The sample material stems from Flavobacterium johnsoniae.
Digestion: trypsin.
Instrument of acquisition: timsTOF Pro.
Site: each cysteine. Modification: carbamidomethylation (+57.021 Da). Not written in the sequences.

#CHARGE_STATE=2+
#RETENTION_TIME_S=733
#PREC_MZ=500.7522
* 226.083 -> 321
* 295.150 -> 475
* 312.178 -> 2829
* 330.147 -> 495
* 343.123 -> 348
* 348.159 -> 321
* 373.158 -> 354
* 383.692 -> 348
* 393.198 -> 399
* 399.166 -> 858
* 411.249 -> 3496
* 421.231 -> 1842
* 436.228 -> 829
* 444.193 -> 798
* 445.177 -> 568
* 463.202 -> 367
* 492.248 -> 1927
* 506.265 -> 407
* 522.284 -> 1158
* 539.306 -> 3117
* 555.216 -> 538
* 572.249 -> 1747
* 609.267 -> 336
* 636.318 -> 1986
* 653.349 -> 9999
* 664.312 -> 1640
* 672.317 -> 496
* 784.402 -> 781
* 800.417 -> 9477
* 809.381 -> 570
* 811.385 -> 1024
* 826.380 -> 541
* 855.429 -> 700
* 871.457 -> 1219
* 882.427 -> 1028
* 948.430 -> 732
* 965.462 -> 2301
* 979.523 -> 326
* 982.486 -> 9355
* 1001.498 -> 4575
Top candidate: EAFNQVHR (99%)
Calculated monoisotopic mass: 999.4886 Da
Precursor mass error: +1.2 ppm
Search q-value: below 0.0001
Measured neutral mass: 999.490 Da
Ions assigned:
m/z 295.150: y2-NH3
m/z 312.178: y2
m/z 330.147: b3-H2O
m/z 348.159: b3
m/z 411.249: y3
m/z 436.228: y7++
m/z 444.193: b4-H2O
m/z 445.177: b4-NH3
m/z 522.284: y4-NH3
m/z 539.306: y4
m/z 572.249: b5-H2O
m/z 636.318: y5-NH3
m/z 653.349: y5
m/z 800.417: y6
m/z 826.380: b7
m/z 871.457: y7